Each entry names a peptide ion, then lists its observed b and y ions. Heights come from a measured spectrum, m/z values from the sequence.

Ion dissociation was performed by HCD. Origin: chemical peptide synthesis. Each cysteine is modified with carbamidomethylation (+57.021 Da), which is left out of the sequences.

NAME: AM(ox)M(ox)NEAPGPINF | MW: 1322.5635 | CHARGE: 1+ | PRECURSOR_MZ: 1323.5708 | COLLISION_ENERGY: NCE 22
609.201|10 b5
644.340|1000 y6
680.238|80 b6
715.377|130 y7
777.291|20 b7
834.312|40 b8
844.420|10 y8
1044.449|100 b10
1105.498|20 y10
1158.492|50 b11
END

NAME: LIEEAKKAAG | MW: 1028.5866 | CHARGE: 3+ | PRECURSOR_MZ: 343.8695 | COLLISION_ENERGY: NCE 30
147.076|558 y2
227.175|209 b2
273.174|512 y6++
337.695|209 y7++
346.208|930 y4
402.217|790 y8++
458.759|860 y9++
474.303|698 y5
545.341|1000 y6
674.383|1000 y7
803.426|698 y8
END

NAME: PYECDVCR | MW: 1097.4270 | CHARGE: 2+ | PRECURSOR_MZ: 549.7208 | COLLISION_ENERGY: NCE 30
175.119|70 y1
261.123|290 b2
335.150|60 y2
390.166|100 b3
434.218|180 y3
501.194|40 y7++
549.245|150 y4
665.224|50 b5
709.276|450 y5
838.318|1000 y6
1001.382|760 y7
END

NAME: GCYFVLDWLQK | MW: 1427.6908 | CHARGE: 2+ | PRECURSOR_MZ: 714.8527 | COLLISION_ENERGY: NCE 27
147.113|160 y1
218.059|980 b2
275.171|190 y2
381.123|550 b3
388.255|170 y3
528.191|220 b4
574.335|300 y4
606.327|40 y9++
627.260|150 b5
689.362|510 y5
740.344|60 b6
802.446|1000 y6
855.371|20 b7
901.514|790 y7
1041.450|30 b8
1048.583|750 y8
1154.534|20 b9
1211.646|510 y9
1282.593|10 b10
END

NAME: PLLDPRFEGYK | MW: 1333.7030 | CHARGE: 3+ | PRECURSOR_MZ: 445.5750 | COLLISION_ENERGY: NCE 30
147.113|100 y1
211.144|180 b2
310.176|20 y2
324.228|40 b3
367.198|30 y3
439.255|240 b4
448.735|1000 y7++
562.790|10 y9++
619.332|30 y10++
643.309|20 y5
896.462|20 y7
END

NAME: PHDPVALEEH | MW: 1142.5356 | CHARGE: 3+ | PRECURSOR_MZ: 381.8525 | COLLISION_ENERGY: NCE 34
156.077|1000 y1
175.577|50 b3++
224.103|30 b4++
235.119|380 b2
264.127|20 y4++
285.119|200 y2
350.146|580 b3
414.162|180 y3
447.199|210 b4
527.246|140 y4
546.267|80 b5
598.283|150 y5
617.304|40 b6
END

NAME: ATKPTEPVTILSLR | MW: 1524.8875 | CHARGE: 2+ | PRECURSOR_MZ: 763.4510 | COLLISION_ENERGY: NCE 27
173.092|20 b2
175.119|20 y1
301.187|70 b3
375.235|10 y3
398.240|20 b4
488.319|20 y4
499.287|20 b5
601.403|10 y5
613.361|190 y11++
628.330|90 b6
677.409|330 y12++
702.451|20 y6
727.932|20 y13++
801.519|10 y7
898.572|360 y8
1027.615|50 y9
1128.662|80 y10
1225.715|1000 y11
1353.810|10 y12
END

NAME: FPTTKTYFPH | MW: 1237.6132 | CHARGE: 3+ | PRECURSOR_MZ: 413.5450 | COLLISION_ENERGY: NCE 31
156.077|1000 y1
245.128|40 b2
253.130|690 y2
396.706|80 y6++
400.198|130 y3
420.219|20 b7++
447.224|100 b4
497.753|240 y8++
542.279|20 b9++
546.280|250 y9++
563.261|100 y4
575.319|20 b5
664.309|170 y5
792.404|80 y6
839.430|80 b7
893.452|70 y7
994.499|40 y8
END